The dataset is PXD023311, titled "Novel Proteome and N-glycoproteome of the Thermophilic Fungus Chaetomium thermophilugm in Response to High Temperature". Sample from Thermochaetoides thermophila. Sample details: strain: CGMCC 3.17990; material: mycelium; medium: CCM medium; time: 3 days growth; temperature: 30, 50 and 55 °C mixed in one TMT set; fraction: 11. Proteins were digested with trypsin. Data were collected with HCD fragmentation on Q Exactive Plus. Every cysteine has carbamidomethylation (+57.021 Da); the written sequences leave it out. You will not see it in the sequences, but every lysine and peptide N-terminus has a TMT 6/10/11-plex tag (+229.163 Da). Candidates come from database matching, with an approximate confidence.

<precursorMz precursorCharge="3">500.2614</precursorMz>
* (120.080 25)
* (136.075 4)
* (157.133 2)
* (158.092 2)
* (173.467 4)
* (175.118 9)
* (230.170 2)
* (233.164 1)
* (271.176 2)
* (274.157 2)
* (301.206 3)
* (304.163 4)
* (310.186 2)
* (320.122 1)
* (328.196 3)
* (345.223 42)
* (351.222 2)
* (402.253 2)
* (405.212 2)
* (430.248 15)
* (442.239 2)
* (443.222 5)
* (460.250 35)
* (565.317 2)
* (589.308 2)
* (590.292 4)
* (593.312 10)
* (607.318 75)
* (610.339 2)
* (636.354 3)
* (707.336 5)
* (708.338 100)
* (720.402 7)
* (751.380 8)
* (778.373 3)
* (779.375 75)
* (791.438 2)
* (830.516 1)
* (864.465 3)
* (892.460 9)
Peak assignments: 175.118 y1+ +R | 345.223 y3+ +GL | 460.250 y4+ +N[+0.9840] | 607.318 y5+ +F | 304.163 y5++ | 720.402 y6+ +I | 791.438 y7+ +A | 301.206 b1+ +A | 430.248 b2+ +E | 593.312 b3+ +Y | 708.338 b4+ +D | 779.375 b5+ +A | 892.460 b6+ +I | 158.092 y1-NH3+ | 271.176 y2-NH3+ | 328.196 y3-NH3+ | 442.239 y4-H2O+ | 443.222 y4-NH3+ | 590.292 y5-NH3+ | 402.253 a2+ | 565.317 a3+ | 751.380 a5+ | 864.465 a6+ | 320.122 internal FN[+0.9840]G | 120.080 immonium F | 136.075 immonium Y | 230.170 cleaved tag
Putative IDs:
#1 AEYDAIFN[+0.9840]GLR (99%)
PTMs: deamidation on N8
Calculated monoisotopic mass: 1497.7666 Da
Matched intensity: 94%
Bonds covered: 9 of 10
Species: Chaetomium thermophilum